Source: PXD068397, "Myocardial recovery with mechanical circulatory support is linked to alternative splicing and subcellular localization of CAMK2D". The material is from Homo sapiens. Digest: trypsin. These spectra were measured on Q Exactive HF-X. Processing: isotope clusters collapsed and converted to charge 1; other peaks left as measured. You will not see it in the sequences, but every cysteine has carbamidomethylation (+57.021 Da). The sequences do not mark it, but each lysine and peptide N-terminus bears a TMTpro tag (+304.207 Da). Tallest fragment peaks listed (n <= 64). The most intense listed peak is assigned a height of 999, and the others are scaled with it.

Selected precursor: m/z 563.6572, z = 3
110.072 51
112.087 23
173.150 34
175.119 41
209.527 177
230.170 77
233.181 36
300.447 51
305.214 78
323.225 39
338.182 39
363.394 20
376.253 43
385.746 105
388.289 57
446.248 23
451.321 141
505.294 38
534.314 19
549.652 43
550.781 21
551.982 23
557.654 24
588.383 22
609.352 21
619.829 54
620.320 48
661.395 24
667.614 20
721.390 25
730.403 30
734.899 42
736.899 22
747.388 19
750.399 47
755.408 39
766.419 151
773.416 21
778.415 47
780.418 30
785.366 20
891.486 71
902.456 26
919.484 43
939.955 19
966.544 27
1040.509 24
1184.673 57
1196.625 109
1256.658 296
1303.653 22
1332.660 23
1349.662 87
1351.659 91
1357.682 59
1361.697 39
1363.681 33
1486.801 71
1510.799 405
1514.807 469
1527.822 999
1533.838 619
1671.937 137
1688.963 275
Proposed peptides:
1. AEREEYRK 90%
PTMs: only the fixed ones | Formula: C61[13C]14H123N17[15N]4O22 | Precursor error: -0.3 ppm | Protein: LIM and calponin homology domains-containing protein 1 (LIMCH1, Q9UPQ0) | Protein positions: 289-296 | Species: Homo sapiens | Measured neutral mass: 1687.950 Da
What each peak is: [(112.087, "Imm-R-NH3"), (305.214, "whole tag"), (376.253, "b1"), (385.746, "y3(2+)"), (451.321, "y1"), (505.294, "b2"), (557.654, "prec-H2O(3+)"), (619.829, "b7(2+)"), (661.395, "b3"), (773.416, "b4-NH3"), (891.486, "a5"), (902.456, "b5-NH3"), (919.484, "b5"), (1184.673, "y6"), (1688.963, "prec")]